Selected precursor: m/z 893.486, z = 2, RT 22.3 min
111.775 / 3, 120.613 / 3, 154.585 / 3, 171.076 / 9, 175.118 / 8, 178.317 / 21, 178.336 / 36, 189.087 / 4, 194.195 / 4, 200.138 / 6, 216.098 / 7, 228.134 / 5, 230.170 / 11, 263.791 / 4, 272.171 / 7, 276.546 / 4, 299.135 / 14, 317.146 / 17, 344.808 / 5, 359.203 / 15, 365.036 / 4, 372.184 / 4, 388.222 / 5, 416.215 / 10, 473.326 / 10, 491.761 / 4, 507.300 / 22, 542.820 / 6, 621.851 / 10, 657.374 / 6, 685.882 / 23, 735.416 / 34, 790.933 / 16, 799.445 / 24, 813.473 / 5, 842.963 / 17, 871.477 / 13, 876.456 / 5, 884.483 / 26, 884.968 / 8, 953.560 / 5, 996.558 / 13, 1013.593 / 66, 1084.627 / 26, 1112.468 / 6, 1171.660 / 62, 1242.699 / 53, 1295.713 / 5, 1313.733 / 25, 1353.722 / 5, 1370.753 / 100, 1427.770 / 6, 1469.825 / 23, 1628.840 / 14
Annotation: 171.076 = b_2-H2O, 175.118 = y_1, 189.087 = b_2, 200.138 = internal QV-CO, 216.098 = internal SQ, 228.134 = internal QV, 230.170 = tag ion, 272.171 = y_2, 299.135 = b_3-H2O, 317.146 = b_3, 359.203 = y_3, 388.222 = a_4, 416.215 = b_4, 542.820 = y_8++, 621.851 = y_10++, 657.374 = y_11++, 685.882 = y_12++, 735.416 = y_13++, 790.933 = y_14-NH3++, 799.445 = y_14++, 842.963 = y_15++, 884.483 = precursor-H2O++, 884.968 = precursor-NH3++, 996.558 = y_7-NH3, 1013.593 = y_7, 1084.627 = y_8, 1171.660 = y_9, 1242.699 = y_10, 1295.713 = y_11-H2O, 1313.733 = y_11, 1353.722 = y_12-NH3, 1370.753 = y_12, 1427.770 = b_13, 1469.825 = y_13
Match: TSQVGAASAPAK[TMT6plex]ESPR (prob. 99%)
Modifications: a TMT 6/10/11-plex tag on K12 | Molecular formula: C72[13C]4H129N22[15N]O26 | Theoretical neutral mass: 1784.9584 Da | Explained intensity: 79% | Cleavages seen: 12 of 15 | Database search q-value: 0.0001 | Species: Homo sapiens | Precursor neutral mass: 1784.957 Da

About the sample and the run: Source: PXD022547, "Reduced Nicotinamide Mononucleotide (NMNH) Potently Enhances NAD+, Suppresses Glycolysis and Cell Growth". Source organism: Homo sapiens. Proteins extracted in 8 M urea, reduced, alkylated, trypsin digested 14 h, TMT sixplex labelled, pooled, desalted, HPLC fractionated; nano-LC-MS/MS on Orbitrap Fusion Lumos in data-dependent acquisition. Recorded for this sample: material: cultured cells. The protease used was trypsin. The measurements used Orbitrap Fusion Lumos as the mass spectrometer and HCD for fragmentation.